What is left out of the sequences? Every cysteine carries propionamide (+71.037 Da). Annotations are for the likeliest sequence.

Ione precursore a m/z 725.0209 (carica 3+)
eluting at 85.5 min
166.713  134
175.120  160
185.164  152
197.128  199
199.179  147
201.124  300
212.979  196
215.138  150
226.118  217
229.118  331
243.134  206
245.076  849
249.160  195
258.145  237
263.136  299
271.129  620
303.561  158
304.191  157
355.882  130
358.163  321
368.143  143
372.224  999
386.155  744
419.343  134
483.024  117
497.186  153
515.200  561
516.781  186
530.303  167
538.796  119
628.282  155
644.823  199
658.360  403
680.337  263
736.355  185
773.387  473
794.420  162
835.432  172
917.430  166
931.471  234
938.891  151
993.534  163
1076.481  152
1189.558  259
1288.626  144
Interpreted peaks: 372.224 is y3, 794.420 is y6, 931.471 is y7, 1189.558 is y9, 1288.626 is y10, 644.823 is y10 2+, 680.337 is y11 2+, 773.387 is y13 2+, 271.129 is b2, 386.155 is b3, 515.200 is b4, 628.282 is b5, 258.145 is y2-NH3, 368.143 is b3-H2O, 497.186 is b4-H2O, 243.134 is a2, 358.163 is a3, 201.124 is internal LD-CO, 226.118 is internal QP, 229.118 is internal LD, 245.076 is internal DE
Plausible peptides:
1) (+27.99)-ELDELVSAVEEHFFQPQK (confidence 0.90)
Molecular formula: C98H145N23O33
Precursor mass error: +1.5 ppm
Matched intensity: 64%
Backbone bonds with an ion: 10 of 17
Protein match: PGM2 protein (PGM2, A6QQ11)
Location: 602-619
Measured neutral mass: 2172.041 Da
Stretches of unproven order: E1-L2, V6-S7, F13-Q15, P16-K18

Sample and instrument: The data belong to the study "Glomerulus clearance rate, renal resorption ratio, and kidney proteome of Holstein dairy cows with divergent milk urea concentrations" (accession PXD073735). The sample was obtained from Bos taurus. Sample details: strain: German Holstein; material: kidney cortex and medulla; medium: total mixed ration, 15% crude protein. Digestion of the proteins employed trypsin. MS instrument: Q Exactive HF.